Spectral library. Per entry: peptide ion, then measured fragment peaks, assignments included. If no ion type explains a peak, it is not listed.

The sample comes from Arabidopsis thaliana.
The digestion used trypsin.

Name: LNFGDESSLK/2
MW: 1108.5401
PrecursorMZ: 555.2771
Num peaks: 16
147.112 99 y1
173.128 38 internal-SL-CO
183.112 207 internal-SL-H2O
200.138 44 a2
201.120 25 internal-SL
211.107 166 b2-NH3
228.133 283 b2
260.195 53 y2
434.258 62 y4
563.298 128 y5
678.326 183 y6
735.345 528 y7
864.412 45 y8-H2O
882.421 999 y8
979.434 163 y9-NH3
996.453 243 y9
Conf.: 0.99

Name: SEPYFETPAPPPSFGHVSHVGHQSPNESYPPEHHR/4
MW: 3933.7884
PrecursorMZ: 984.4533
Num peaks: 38
141.102 10 internal-PA-CO
169.096 34 internal-PA
175.118 41 y1
189.086 12 a2
199.106 15 internal-TP
217.080 26 b2
233.127 106 internal-PY-CO
261.122 123 internal-PY
277.117 31 internal-FE
296.124 12 b3-H2O
314.133 34 b3
378.165 44 internal-FET
386.693 33 y6^2
408.190 79 internal-PYF
449.235 32 y3
537.229 104 internal-EPYF
606.246 14 b5-H2O
624.263 47 b5
638.276 99 internal-PYFET
675.328 16 y5
725.325 12 y12^2
735.296 11 b6-H2O
753.300 19 b6
772.378 185 y6
854.354 42 b7
886.403 20 y15^2
939.437 187 y25^3
971.784 999 b27^3
1022.464 57 y8
1027.810 200 y28^3
1061.504 83 y29^3
1179.527 12 b22^2
1360.127 209 y24^2
1362.604 98 y11
1408.644 279 y25^2
1449.652 65 y12
1457.171 227 b27^2
1541.223 37 y28^2
Conf.: 0.99